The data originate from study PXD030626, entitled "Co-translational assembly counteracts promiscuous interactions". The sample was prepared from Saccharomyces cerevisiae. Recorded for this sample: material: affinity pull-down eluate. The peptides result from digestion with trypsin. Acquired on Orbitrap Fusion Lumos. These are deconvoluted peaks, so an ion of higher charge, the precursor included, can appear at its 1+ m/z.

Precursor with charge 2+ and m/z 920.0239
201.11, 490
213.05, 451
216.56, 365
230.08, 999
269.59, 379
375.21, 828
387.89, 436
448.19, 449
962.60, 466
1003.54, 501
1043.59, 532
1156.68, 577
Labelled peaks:
| m/z | ion |
|---|---|
| 375.21 | y3 +PMK |
| 1043.59 | y9 |
| 1156.68 | y10 +I |
| 230.08 | b2 +DN |
| 213.05 | b2-17 |
Ranked matches: {"DNVQLLINQLLSLPMK": "fairly confident"}
Chemical formula: C82H143N21O24S; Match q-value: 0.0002; Protein match: Regulator of ribosome biosynthesis (RRS1, Q08746); Organism: Saccharomyces cerevisiae; Order not shown by the fragments: D1-N2, V3-L6, N8-L13, P14-K16